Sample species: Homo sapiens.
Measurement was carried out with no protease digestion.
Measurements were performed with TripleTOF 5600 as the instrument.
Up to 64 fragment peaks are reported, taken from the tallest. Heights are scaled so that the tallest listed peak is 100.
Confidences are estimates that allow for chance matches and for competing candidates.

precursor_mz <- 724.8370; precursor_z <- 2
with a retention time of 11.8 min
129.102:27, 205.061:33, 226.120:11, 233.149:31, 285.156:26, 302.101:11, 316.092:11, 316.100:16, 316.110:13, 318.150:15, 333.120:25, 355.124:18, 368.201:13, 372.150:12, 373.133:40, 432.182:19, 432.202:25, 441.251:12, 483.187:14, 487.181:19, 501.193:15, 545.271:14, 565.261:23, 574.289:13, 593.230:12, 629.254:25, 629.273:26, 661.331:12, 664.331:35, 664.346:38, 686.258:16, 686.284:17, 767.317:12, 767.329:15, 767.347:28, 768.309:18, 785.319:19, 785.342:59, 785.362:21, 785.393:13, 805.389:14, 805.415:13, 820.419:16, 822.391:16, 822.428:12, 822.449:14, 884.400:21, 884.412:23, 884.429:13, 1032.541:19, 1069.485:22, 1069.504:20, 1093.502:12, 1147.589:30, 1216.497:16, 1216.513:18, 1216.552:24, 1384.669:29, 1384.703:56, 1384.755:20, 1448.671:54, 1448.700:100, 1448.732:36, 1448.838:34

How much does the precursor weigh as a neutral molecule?
1447.659 Da, where the mass equals 2 times (m/z − 1.00728).

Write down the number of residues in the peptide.
The peptide has 14 residues.

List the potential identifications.
#1 ADADQQGVVQGM[+15.9949]IT (0.99)

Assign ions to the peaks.
y2	233.15
int. QGV	285.16
int. GM[+15.9949]I	318.15
int. QGM[+15.9949]	333.12
b4-H2O	355.12
int. DQQ	372.15
b4	373.13
b5-H2O	483.19
b5	501.19
y5	565.26
b6	629.25
y6	664.33
b7	686.28
b8-H2O	767.33
b8-NH3	768.31
b8	785.34
y8	820.42
b9	884.41
b11	1069.49
b12	1216.51
p	1448.67

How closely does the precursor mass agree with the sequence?
We calculate m/z 724.8379, so the error is -1.3 ppm.

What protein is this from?
Hippocampus abundant transcript 1 protein (MFSD14A, Q96MC6), residues 362 to 375.

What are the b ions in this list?
b4, b5, b6, b7, b8, b9, b11 and b12.